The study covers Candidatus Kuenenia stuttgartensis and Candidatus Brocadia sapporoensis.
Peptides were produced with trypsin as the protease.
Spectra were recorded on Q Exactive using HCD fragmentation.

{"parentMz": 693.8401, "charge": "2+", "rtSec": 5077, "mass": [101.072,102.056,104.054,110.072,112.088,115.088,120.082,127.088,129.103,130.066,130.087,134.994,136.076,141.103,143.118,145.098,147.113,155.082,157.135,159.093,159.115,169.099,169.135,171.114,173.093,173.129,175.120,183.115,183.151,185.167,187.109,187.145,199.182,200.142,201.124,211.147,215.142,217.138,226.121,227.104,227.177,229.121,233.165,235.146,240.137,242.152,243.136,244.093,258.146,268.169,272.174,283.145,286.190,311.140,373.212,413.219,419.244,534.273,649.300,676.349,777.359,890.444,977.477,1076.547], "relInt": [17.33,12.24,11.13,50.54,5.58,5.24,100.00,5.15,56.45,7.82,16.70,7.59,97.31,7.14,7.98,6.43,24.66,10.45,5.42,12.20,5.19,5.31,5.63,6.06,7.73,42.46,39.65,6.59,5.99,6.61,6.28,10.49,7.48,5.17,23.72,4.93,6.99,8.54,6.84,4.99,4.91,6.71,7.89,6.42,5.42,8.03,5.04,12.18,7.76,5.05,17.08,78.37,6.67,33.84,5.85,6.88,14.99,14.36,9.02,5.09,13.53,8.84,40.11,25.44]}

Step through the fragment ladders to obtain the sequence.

Precursor: m/z 693.8401; charge: 2+; neutral mass: 1385.666 Da.

For the y series, read from the C-terminus and start from water plus a proton (19.018):
y1 175.120: +156.102 = R
y3 419.244: +244.124 = a gap, perhaps F + P, or L/I + M
y4 534.273: +115.029 = D
y5 649.300: +115.027 = D
y6 777.359: +128.059 = Q
y7 890.444: +113.085 = L/I
y8 977.477: +87.033 = S
y9 1076.547: +99.070 = V
From the last y ion to the intact peptide (MH+): 310.13 = a gap, perhaps F + Y

What the steps support is [gap 310.13]VSLQDD[gap 244.124]R; they leave the rest open. L = Leu or Ile.

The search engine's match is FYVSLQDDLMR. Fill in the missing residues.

310.13 Da is FY, whose residues add up to 310.132.
244.124 Da is LM, whose residues add up to 244.125.
Its calculated mass is 1385.665 Da, and the precursor gives 1385.666.

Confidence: very strong, 99%
Ions assigned:
y1 +R	175.120
y3 +LM	419.244
y4 +D	534.273
y5 +D	649.300
y6 +Q	777.359
y7 +L	890.444
y8 +S	977.477
y9 +V	1076.547
b2 +FY	311.140
a2	283.145
int(VS-CO)	159.115
int(VS-H2O)	169.099
int(SL-CO)	173.129
int(SL-H2O)	183.115
int(VS)	187.109
int(SL)	201.124
int(DL)	229.121
int(LQ)	242.152
int(QD)	244.093
immonium Q	101.072
immonium M	104.054
immonium R-NH3	112.088
immonium F	120.082
immonium Y	136.076